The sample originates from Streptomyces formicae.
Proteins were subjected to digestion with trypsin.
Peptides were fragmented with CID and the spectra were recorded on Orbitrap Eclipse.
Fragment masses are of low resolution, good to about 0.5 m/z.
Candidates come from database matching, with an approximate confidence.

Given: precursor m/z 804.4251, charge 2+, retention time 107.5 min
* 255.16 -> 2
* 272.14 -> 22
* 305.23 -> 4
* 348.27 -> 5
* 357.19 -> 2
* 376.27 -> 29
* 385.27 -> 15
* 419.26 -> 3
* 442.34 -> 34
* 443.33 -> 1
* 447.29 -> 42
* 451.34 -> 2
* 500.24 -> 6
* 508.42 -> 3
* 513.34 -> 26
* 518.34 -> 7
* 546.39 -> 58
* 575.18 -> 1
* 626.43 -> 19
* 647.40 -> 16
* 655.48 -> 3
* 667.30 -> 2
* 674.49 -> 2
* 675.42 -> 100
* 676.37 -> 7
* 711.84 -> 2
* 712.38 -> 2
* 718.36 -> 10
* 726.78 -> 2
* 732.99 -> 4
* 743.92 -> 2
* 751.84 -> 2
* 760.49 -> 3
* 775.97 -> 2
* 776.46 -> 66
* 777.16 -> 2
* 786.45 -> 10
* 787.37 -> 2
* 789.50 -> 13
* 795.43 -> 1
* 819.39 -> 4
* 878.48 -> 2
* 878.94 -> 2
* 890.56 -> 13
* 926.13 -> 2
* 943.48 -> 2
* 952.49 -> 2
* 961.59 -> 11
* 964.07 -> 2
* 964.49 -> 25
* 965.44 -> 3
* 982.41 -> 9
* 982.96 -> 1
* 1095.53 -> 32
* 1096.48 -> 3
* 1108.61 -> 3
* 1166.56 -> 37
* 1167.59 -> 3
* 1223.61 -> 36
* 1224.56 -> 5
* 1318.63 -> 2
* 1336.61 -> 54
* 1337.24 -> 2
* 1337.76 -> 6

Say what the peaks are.
272.14 (y(2)) | 357.19 (a(3)) | 385.27 (b(3) or y(3)) | 442.34 (y(4)) | 443.33 (y(4) M+1) | 500.24 (b(4)) | 513.34 (y(5)) | 626.43 (y(6)) | 647.40 (b(5)) | 718.36 (b(6)) | 732.99 (y(13)++) | 789.50 (y(7)) | 819.39 (b(7)) | 890.56 (y(8)) | 961.59 (y(9)) | 964.49 (b(8)-H2O) | 982.41 (b(8)) | 1095.53 (b(9)) | 1096.48 (b(9) M+1) | 1108.61 (y(10)) | 1166.56 (b(10)) | 1167.59 (b(10) M+1) | 1223.61 (y(11)) | 1224.56 (y(11) M+1) | 1336.61 (b(12))

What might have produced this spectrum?
[+42.0106]-TIQDFATYIAGLPR 0.99

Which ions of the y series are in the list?
y2, y4, y5, y6, y7, y8, y9, y10, y11 and y13.

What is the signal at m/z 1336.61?
mz=1336.61; ion=b(12); description=the first 12 residues (TIQDFATYIAGL), charge 1+

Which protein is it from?
NTP pyrophosphohydrolase including oxidative damage repair enzyme (KY5_6768c, A0A291QJV1), residues 2 to 15.

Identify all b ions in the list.
b4, b5, b6, b7, b8, b9, b10 and b12.